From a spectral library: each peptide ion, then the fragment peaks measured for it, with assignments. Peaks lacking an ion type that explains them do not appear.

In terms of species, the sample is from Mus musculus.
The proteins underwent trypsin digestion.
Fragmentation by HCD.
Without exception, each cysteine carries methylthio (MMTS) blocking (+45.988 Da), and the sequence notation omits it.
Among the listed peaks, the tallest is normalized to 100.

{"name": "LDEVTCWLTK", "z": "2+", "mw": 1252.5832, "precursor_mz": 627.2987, "ms2": [[102.055, 19, "imm E"], [129.103, 44, "y1-18"], [130.087, 7, "y1-17"], [147.113, 40, "y1"], [159.092, 26, "imm W"], [201.124, 67, "a2"], [229.119, 93, "b2"], [248.160, 32, "y2"], [358.161, 54, "b3"], [361.244, 24, "y3"], [437.133, 6, "internal TCW"], [547.325, 16, "y4"], [696.322, 23, "y5"], [797.369, 100, "y6"], [896.441, 45, "y7"], [1025.481, 34, "y8"], [1140.508, 32, "y9"]]}
Assignment confidence: high, 99%

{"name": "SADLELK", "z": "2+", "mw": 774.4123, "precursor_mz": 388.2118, "ms2": [[60.045, 20, "a1"], [84.045, 8, "imm E-18"], [84.081, 25, "imm K-17"], [86.097, 65, "imm L/I"], [88.040, 5, "imm D"], [102.055, 5, "imm E"], [129.102, 18, "y1-18"], [130.086, 8, "y1-17"], [131.081, 100, "a2"], [141.066, 6, "b2-18"], [147.113, 24, "y1"], [159.076, 48, "b2"], [260.197, 24, "y2"], [274.103, 6, "b3"], [358.160, 18, "internal DLE"], [371.228, 7, "y3-18"], [502.323, 14, "y4"], [617.350, 28, "y5"], [688.384, 5, "y6"]]}
Assignment confidence: high, 98%

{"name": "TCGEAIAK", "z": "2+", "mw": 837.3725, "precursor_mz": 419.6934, "ms2": [[74.061, 92, "a1"], [84.045, 30, "imm E-18"], [84.081, 40, "imm K-17"], [86.097, 88, "imm L/I"], [102.055, 29, "imm E"], [129.102, 51, "y1-18"], [130.086, 21, "y1-17"], [147.113, 49, "y1"], [200.139, 11, "y2-18"], [201.123, 25, "y2-17"], [218.150, 47, "y2"], [223.057, 100, "a2"], [251.052, 19, "b2"], [258.108, 30, "internal GEA"], [331.234, 15, "y3"], [402.271, 18, "y4"], [407.105, 15, "internal CGEA"], [588.335, 60, "y6"], [737.330, 15, "y7"]]}
Assignment confidence: high, 99%